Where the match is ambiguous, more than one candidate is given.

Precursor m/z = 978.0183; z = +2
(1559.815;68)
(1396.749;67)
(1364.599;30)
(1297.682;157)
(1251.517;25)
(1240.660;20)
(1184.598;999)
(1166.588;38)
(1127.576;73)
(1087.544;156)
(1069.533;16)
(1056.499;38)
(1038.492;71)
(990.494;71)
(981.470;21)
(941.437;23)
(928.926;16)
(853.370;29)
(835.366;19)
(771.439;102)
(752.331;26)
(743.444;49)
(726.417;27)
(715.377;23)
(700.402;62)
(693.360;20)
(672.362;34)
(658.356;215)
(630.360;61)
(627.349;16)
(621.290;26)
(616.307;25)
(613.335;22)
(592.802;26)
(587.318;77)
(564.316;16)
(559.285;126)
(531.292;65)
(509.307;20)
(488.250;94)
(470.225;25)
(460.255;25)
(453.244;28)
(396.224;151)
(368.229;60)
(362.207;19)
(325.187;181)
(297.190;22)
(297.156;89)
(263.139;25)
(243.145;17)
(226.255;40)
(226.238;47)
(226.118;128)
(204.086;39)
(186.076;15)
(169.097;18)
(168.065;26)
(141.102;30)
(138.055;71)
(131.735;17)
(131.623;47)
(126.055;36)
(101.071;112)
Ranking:
#1 APQVYVLPPPAEEM[Carbamidomethyl]TKK - toss-up, 45%
#2 APQVYVLPPPAEEMTK[Carbamidomethyl]K - long shot, 25%
#3 other - long shot, 30%
Peak identities (best match): {"imm(Q)": 101.071, "a2": 141.102, "b2": 169.097, "internal PQ": 226.118, "internal VY": 263.139, "b3": 297.156, "internal PQV": 325.187, "internal VYV": 362.207, "a4": 368.229, "b4": 396.224, "internal PQVY": 488.250, "a5": 531.292, "b5": 559.285, "y4": 564.316, "internal PQVYV": 587.318, "y10(2+)": 592.802, "internal PPPAEE": 621.290, "a6": 630.360, "b6": 658.356, "y5": 693.360, "internal PQVYVL": 700.402, "a7": 743.444, "b7": 771.439, "y8": 990.494, "y9-H2O": 1069.533, "y9": 1087.544, "y10-H2O": 1166.588, "y10": 1184.598, "y11": 1297.682, "y12": 1396.749, "y13": 1559.815}

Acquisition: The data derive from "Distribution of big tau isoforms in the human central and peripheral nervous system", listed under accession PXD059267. Sampled organism(s): Homo sapiens. Proteins were cut into peptides with trypsin. MS2 spectra: HCD, acquired on Orbitrap Exploris 480.